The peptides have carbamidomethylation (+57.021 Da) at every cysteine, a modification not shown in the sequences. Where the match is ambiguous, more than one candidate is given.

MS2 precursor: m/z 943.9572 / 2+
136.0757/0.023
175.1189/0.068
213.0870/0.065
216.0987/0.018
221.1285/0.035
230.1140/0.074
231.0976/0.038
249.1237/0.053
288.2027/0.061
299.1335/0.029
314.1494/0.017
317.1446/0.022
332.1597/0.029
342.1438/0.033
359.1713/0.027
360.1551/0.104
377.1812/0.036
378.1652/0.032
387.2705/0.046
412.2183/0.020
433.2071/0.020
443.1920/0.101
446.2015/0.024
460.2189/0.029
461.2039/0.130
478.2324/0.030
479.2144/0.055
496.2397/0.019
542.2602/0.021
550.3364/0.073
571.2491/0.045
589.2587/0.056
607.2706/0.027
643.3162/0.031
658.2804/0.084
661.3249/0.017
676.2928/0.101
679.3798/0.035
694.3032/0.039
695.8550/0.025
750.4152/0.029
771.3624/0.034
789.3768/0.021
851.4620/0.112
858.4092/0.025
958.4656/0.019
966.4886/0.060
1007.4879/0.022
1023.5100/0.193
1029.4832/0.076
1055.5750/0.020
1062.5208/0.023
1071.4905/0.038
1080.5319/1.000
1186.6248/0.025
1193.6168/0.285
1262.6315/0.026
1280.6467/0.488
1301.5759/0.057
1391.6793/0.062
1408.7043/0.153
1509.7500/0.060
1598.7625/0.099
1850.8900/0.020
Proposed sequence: ETFTQSIGGDTAEYVLR (0.99)
Bonds covered: 15 of 16 | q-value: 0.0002 | Protein: Probable flavonol synthase 5 (FLS5, Q9FFQ4) | Residues: 170-186 | Organism: Arabidopsis thaliana | Neutral mass: 1885.900 Da | Residues whose order the peaks leave open: E1-T2
Matched peaks: imm. Y (136.0757); y1 (175.1189); b2-H2O (213.0870); int QS (216.0987); int TF-CO (221.1285); int TQ (230.1140); b2 (231.0976); int TF (249.1237); y2 (288.2027); int TQS-H2O (299.1335); int TQS (317.1446); int FTQ-H2O (359.1713); b3-H2O (360.1551); int FTQ (377.1812); b3 (378.1652); y3 (387.2705); b4-H2O (461.2039); int TFTQ (478.2324); b4 (479.2144); y4 (550.3364); b5-H2O (589.2587); b5 (607.2706); b6-H2O (676.2928); y5 (679.3798); b6 (694.3032); y13-H2O²⁺ (695.8550); y6 (750.4152); b7-H2O (789.3768); y7 (851.4620); y8 (966.4886); y9 (1023.5100); y10-H2O (1062.5208); y10 (1080.5319); y11 (1193.6168); y12-H2O (1262.6315); y12 (1280.6467); y13-NH3 (1391.6793); y13 (1408.7043); y14 (1509.7500)

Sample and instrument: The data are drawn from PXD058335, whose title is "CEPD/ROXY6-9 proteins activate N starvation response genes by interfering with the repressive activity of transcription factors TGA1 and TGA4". The analysed material came from Arabidopsis thaliana. Sample conditions: strain: Col-0; material: root; treatment: biotin 150 µM, 1 h; extract: streptavidin pull-down of biotinylated proteins. Enzyme: trypsin. The instrument in this experiment was Q Exactive HF. Where isotope peaks gave a fragment's charge, it was converted to its singly charged m/z.